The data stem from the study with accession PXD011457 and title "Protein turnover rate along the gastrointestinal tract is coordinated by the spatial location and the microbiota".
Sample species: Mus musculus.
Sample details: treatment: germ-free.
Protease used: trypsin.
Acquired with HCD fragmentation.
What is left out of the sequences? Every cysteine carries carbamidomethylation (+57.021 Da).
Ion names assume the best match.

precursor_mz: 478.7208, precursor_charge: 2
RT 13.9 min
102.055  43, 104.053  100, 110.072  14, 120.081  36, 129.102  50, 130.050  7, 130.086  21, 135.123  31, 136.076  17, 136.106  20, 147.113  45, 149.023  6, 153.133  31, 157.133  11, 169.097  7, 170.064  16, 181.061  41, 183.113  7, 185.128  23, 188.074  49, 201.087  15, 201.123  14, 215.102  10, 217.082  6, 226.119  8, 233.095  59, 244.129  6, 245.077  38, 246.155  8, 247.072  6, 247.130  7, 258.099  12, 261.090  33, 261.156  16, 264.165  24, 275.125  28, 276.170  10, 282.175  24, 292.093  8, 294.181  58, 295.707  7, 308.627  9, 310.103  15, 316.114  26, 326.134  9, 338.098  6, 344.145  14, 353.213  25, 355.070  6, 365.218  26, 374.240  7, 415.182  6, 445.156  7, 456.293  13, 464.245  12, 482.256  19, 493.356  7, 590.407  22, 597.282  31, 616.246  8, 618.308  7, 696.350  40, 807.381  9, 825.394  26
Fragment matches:
- y1 +K[Label:13C(6)], 153.133
- y2 +E, 282.175
- y3 +A, 353.213
- y4 +E, 482.256
- y5 +D, 597.282
- y6 +V, 696.350
- y7 +E, 825.394
- b2 +ME, 261.090
- y1-H2O, 135.123
- y1-NH3, 136.106
- y2-H2O, 264.165
- y4-H2O, 464.245
- y7-H2O, 807.381
- a2, 233.095
- internal-DEA, 316.114
- internal-EVD-H2O, 326.134
- internal-EVD, 344.145
- internal-VDEA, 415.182
- internal-DEAE, 445.156
- Imm-E, 102.055
- Imm-M, 104.053
Leading candidate: MEVDEAEK[Label:13C(6)] (secure, 99%)
Elemental formula: C32[13C]6H63N9O17S
Calculated mass: 955.4264 Da
Mass error: +0.7 ppm
Explained intensity: 44%
Backbone bonds with an ion: 7 of 7
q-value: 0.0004
Taxon: Mus musculus
Order taken from the database: none